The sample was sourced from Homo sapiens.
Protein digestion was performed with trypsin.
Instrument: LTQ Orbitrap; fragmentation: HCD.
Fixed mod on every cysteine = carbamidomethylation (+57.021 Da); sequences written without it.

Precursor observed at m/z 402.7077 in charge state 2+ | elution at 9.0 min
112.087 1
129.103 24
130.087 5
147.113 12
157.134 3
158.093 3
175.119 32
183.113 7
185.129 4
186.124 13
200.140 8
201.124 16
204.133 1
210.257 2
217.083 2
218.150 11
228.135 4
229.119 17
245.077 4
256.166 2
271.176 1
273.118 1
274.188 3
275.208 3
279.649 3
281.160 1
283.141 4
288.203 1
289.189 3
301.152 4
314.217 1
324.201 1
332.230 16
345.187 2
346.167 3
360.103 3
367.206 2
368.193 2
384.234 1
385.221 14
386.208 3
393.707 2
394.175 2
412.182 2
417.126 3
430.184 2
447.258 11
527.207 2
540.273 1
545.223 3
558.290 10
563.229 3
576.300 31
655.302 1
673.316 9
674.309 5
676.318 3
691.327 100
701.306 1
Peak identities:
ion	m/z
y1	147.113
y2	275.208
y3	332.230
y4	447.258
y5	576.300
y6	691.327
y6++	346.167
b2	229.119
y1-H2O	129.103
y1-NH3	130.087
y3-H2O	314.217
y5-H2O	558.290
y5-H2O++	279.649
y6-H2O	673.316
a2	201.124
prec-H2O++	393.707
internal GK	186.124
internal DE-CO	217.083
internal DE	245.077
internal DGK	301.152
internal DED	360.103
internal DEDG	417.126
What it could be:
* IDEDGKK (prob. 0.99)
Formula: C33H57N9O14
Mass error: -2.0 ppm
Matched intensity: 67%
Bonds covered: 6 of 6